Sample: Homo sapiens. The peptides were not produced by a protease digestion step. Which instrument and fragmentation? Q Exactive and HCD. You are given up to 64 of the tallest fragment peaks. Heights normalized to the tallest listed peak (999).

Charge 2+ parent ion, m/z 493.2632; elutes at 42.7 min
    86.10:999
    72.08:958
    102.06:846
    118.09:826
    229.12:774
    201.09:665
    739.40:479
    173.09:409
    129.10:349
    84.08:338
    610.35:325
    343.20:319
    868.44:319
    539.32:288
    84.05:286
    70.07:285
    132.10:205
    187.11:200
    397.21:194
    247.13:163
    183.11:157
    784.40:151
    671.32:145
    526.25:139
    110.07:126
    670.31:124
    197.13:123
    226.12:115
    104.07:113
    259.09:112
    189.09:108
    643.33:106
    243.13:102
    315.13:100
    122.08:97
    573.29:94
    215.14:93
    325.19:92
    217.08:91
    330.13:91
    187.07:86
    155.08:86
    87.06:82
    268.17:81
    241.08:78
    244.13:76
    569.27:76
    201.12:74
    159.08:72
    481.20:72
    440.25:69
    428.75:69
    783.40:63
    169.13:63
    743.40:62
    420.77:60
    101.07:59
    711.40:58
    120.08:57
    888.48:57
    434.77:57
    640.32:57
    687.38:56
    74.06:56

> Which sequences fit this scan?
KDVPVAEEV (prob. 99%)

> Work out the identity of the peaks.
70.07 = immonium P | 72.08 = immonium V | 84.05 = immonium E-H2O | 84.08 = immonium K-NH3 | 102.06 = immonium E | 118.09 = y1+ | 226.12 = b2-H2O+ | 229.12 = y2-H2O+ | 244.13 = b2+ | 247.13 = y2+ | 268.17 = internal PVA | 325.19 = b3-H2O+ | 330.13 = internal AEE | 343.20 = b3+ | 397.21 = internal PVAE | 440.25 = b4+ | 526.25 = internal PVAEE | 539.32 = b5+ | 610.35 = b6+ | 643.33 = y6+ | 711.40 = a7+ | 739.40 = b7+ | 868.44 = b8+

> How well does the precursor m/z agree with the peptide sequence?
The error is -0.9 ppm relative to the theoretical m/z of 493.2637.

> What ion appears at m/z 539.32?
mz=539.32; ion=b5+; description=the first 5 residues (KDVPV), charge 1+